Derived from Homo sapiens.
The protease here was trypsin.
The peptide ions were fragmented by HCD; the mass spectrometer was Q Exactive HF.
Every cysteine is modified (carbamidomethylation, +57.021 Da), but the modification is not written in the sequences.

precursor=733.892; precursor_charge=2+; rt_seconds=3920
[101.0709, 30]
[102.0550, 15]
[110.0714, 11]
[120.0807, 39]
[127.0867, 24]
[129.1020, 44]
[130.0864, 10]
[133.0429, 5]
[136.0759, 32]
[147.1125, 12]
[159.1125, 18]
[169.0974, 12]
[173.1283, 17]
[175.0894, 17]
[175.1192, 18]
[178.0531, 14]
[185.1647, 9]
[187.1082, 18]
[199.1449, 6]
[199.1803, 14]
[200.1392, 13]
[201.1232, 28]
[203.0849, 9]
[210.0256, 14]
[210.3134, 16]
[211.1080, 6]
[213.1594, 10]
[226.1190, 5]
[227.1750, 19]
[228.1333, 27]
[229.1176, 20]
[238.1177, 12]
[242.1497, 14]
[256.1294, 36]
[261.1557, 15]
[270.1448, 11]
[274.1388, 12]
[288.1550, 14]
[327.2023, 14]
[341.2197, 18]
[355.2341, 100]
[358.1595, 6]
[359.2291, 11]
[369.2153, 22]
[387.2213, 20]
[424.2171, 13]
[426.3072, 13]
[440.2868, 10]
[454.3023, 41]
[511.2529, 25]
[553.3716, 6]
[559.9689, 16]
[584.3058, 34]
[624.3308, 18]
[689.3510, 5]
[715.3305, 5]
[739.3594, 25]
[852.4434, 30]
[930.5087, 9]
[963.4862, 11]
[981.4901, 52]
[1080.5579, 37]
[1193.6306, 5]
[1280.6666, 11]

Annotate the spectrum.
147.1125 → y1 +K
261.1557 → y2 +N
424.2171 → y3 +Y
511.2529 → y4 +S
624.3308 → y5 +L
739.3594 → y6 +D
852.4434 → y7 +L
981.4901 → y8 +E
1080.5579 → y9 +V
1193.6306 → y10 +L
1280.6666 → y11 +S
187.1082 → b2 +VS
274.1388 → b3 +S
387.2213 → b4 +L
129.1020 → y1-H2O
130.0864 → y1-NH3
963.4862 → y8-H2O
169.0974 → b2-H2O
256.1294 → b3-H2O
369.2153 → b4-H2O
159.1125 → a2
359.2291 → a4
270.1448 → int SSL-H2O
288.1550 → int SSL
358.1595 → int ELD
102.0550 → Imm-E
136.0759 → Imm-Y

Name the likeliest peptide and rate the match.
VSSLVELDLSYNK
How sure: high

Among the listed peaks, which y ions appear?
y1, y2, y3, y4, y5, y6, y7, y8, y9, y10 and y11.

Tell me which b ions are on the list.
b2, b3 and b4.

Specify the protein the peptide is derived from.
Lumican (LUM, P51884), residues 253 to 265.